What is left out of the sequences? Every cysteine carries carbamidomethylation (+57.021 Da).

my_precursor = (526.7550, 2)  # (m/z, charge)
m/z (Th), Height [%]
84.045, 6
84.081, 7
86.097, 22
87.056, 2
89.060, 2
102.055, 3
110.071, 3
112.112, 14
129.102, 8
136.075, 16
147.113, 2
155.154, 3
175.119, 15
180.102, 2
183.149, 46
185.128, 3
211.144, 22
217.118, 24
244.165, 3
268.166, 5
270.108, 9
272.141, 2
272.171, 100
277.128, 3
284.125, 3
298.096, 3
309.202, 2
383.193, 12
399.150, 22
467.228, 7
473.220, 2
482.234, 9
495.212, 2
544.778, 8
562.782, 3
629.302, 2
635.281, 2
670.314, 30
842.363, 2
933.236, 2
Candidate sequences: {"(+26.02)-LAGDPGEDPR": "90%"}
Mods: an acetaldehyde adduct on the N-terminus
Theoretical neutral mass: 1051.4934 Da
Error: +1.9 ppm
Organism: Mus musculus
Precursor neutral mass: 1051.495 Da
Peak annotations: y(1) (175.119); y(2) (272.171); y(6) (670.314); y(8) (842.363); b(2) (211.144); b(3) (268.166); b(4) (383.193); a(1) (112.112); a(2) (183.149); internal-GDP (270.108); internal-PGE (284.125); internal-DPGE (399.150); imm. E-H2O (84.045); imm. L/I (86.097); imm. E (102.055)

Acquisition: Sampled organism(s): Mus musculus. The study combines metabolic labelling of live mice with heavy lysine (K6) and proteomic profiling to measure protein turnover and abundance in brain and spinal cord. Mouse models of neurodegeneration (TgCRND8, App NL-F knockin, SOD1-G93A) at presymptomatic and symptomatic ages are compared with age-matched wild-type mice, and ageing wild-type mice are also compared. Conditions of this sample: medium: heavy lysine (13C6-lysine) diet. The protein sample was treated with trypsin for digestion. Setup: Q Exactive, HCD.